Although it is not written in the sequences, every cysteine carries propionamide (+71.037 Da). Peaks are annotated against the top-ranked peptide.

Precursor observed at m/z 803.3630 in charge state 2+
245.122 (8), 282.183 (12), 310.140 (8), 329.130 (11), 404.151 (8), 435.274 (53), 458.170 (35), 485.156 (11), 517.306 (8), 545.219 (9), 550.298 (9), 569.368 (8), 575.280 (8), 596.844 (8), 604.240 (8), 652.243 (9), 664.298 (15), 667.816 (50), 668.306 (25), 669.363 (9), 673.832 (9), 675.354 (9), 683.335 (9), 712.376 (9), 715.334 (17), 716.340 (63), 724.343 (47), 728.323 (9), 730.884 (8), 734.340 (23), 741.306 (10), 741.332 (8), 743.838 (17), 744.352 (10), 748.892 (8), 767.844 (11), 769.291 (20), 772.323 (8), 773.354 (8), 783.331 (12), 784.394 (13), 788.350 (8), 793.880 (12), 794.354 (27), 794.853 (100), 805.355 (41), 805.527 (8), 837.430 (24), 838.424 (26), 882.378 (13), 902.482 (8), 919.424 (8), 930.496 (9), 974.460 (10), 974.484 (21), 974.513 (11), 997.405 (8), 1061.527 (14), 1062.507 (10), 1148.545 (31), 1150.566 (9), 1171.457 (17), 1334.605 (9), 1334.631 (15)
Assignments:
m/z 435.274: y3
m/z 550.298: y4
m/z 724.343: y5
m/z 837.430: y6
m/z 974.484: y7
m/z 1061.527: y8
m/z 1148.545: y9
m/z 1334.605: y11
m/z 667.816: y11 2+
m/z 716.340: y12 2+
m/z 329.130: b3
m/z 458.170: b4
m/z 769.291: b7
m/z 882.378: b8
m/z 1171.457: b10
m/z 794.354: precursor-H2O 2+
m/z 794.853: precursor-NH3 2+
Match: CPGESSHICDFIR
Posterior probability: 99%
PTMs: only the fixed ones; Theoretical neutral mass: 1604.7075 Da; Cleavages seen: 10 of 12; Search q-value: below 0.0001; Species: Homo sapiens; Neutral mass: 1604.711 Da

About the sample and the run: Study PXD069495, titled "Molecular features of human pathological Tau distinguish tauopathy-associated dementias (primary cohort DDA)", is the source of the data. The sample analysed here came from Homo sapiens. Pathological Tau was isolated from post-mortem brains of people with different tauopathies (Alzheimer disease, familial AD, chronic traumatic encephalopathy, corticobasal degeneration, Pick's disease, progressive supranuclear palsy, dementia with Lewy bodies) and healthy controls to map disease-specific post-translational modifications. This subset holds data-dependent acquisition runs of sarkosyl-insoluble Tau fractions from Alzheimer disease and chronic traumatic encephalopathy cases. Sample details: material: cerebral cortex; clinical group: Alzheimer disease; extract: sarkosyl-insoluble fraction. The digest was prepared with trypsin. The data come from timsTOF Pro.